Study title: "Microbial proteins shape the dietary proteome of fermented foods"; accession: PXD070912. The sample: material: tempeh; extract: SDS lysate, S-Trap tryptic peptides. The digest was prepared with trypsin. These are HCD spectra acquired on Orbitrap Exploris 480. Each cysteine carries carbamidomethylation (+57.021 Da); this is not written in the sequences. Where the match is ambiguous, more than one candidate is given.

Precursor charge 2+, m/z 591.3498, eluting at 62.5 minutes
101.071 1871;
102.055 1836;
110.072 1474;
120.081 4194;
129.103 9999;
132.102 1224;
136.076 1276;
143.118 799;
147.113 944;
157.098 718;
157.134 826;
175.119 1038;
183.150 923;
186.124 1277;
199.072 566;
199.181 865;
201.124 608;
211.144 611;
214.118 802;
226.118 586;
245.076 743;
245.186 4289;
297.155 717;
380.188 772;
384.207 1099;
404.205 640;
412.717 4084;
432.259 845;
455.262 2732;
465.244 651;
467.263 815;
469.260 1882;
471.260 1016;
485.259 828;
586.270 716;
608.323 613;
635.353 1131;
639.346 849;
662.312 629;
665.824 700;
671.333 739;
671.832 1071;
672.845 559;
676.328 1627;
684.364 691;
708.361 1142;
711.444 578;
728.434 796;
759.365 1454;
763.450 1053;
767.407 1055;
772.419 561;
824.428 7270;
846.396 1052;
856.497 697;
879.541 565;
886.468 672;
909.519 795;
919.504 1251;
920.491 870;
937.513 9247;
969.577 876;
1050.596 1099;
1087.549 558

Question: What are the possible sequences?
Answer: SSKPAPAQGLIL (0.99)

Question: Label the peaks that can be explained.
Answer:
b10 937.513
b9 824.428
y2 245.186
b9²⁺ 412.717
b10²⁺ 469.260
immonium Q 101.071
b10-H2O 919.504
y1 132.102
b8²⁺ 384.207
b11 1050.596
b8 767.407
b5 471.260
b10-NH3 920.491
b7 639.346
PAQGL internal 467.263
a10 909.519
PAQ internal 297.155
PAPAQ internal 465.244
b9-NH3²⁺ 404.205
y7 711.444